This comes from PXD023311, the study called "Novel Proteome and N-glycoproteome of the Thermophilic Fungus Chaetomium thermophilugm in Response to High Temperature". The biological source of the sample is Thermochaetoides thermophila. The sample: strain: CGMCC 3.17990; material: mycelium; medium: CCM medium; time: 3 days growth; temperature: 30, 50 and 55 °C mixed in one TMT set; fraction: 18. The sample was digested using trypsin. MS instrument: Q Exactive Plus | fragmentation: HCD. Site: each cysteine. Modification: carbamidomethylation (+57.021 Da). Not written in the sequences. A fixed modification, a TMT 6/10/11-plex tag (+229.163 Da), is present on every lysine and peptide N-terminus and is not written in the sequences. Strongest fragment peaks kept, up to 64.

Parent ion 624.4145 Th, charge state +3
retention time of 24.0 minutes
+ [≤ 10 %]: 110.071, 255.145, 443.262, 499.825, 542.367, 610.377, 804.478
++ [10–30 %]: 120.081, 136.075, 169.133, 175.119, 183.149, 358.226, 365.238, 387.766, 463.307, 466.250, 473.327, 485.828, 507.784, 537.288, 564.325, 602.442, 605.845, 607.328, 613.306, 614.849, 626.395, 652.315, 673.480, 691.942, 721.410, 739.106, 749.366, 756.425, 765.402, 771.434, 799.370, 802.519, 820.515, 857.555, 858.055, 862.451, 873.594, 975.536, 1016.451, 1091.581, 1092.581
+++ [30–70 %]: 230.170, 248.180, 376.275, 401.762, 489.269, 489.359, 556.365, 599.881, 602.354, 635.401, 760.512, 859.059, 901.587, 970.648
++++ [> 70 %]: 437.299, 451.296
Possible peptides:
#1 KQSVPLSALIK, probability 99%
PTMs: only the fixed ones
Molecular formula: C78[13C]12H158N17[15N]3O21
Calculated monoisotopic mass: 1870.2224 Da
Mass error: -0.4 ppm
Share of listed intensity explained: 52%
Backbone bonds with an ion: 8 of 10
Species: Chaetomium thermophilum
Assignments:
230.170 → intact tag
376.275 → y1
401.762 → b3++
437.299 → y6++
451.296 → b4++
485.828 → y7++
489.359 → y2
499.825 → b5++
556.365 → b6++
599.881 → b7++
602.442 → y3
626.395 → b8-H2O++
635.401 → b8++
673.480 → y4
691.942 → b9++
760.512 → y5
802.519 → b3
873.594 → y6
901.587 → b4
970.648 → y7